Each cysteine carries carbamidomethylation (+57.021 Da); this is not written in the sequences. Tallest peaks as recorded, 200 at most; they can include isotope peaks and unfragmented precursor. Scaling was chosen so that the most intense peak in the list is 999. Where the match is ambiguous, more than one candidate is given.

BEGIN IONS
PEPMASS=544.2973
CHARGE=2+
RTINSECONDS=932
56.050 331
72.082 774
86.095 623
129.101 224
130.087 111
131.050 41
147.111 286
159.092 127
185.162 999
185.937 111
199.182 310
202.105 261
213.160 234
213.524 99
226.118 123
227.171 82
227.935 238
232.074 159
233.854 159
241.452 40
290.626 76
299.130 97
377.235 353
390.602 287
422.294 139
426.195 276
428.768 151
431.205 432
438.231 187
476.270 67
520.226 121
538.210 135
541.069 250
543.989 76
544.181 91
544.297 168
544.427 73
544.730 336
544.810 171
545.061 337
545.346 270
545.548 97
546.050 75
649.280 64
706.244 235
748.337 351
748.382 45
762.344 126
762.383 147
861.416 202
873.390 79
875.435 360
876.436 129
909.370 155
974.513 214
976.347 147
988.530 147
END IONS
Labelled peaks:
y1 +K 147.111
y4 +DEE 520.226
y5 +E 649.280
y6 +L 762.344
y7 +L 875.435
y7^2+ 438.231
y8 +V 974.513
b2 +LV 213.160
y1-18 129.101
y1-17 130.087
a2 185.162
prec^2+ 544.297
imm V 72.082
imm L/I 86.095
y7 iso1 876.436
Proposed peptides: {"LVLLEDEEK": "99%"}
Modified residues: none | Elemental formula: C48H82N10O18 | Mass error: -0.7 ppm | Bond coverage: 6 of 8 | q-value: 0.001 | Protein's organism: Equus caballus

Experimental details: The material is from Equus caballus. Recorded for this sample: material: spermatozoa; method: reversed-phase UHPLC, positive ESI, Q-TOF, auto MS/MS, label-free. Proteins were proteolysed with trypsin. Acquired with CID fragmentation.